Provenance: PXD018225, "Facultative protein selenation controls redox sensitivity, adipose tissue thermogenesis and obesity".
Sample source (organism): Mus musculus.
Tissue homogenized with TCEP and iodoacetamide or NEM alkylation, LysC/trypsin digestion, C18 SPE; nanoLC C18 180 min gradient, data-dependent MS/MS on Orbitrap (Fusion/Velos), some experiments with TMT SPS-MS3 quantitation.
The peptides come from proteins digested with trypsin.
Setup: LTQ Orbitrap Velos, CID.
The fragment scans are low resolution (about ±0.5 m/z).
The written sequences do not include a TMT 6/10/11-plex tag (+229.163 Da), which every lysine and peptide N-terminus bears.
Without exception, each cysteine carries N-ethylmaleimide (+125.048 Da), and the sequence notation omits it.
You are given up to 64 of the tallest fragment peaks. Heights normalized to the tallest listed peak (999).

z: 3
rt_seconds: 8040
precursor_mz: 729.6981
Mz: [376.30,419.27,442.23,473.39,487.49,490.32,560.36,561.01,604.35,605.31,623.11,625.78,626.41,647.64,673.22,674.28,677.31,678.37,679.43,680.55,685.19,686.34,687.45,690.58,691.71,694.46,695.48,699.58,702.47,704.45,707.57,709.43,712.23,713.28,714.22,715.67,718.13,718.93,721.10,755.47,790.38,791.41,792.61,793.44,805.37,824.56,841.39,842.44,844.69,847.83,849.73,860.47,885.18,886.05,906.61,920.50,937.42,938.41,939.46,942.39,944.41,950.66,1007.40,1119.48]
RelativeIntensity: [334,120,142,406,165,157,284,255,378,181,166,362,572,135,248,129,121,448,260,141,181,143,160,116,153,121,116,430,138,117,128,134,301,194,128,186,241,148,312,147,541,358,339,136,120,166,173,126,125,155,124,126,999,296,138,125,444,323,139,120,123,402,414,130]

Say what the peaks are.
419.27 y3+, 490.32 y4+, 604.35 y5+, 790.38 y6+, 937.42 y7+, 755.47 y12++, 678.37 b3+, 1119.48 b7+, 560.36 b7++, 625.78 b8++, 699.58 b9++, 849.73 b11++, 885.18 b12++, 950.66 b13++, 1007.40 b14++, 605.31 y5+ M+1, 679.43 b3+ M+1, 791.41 y6+ M+1, 938.41 y7+ M+1

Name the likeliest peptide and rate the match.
{"WVYPSEQMFWNAMLR": "confident"}

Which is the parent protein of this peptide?
Holocytochrome c-type synthase (Hccs, P53702), residues 122 to 136.

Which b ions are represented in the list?
b3, b7, b8, b9, b11, b12, b13 and b14.

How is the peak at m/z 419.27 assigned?
Peak m/z 419.27 -> y3+: the last 3 residues (MLR), charge 1+.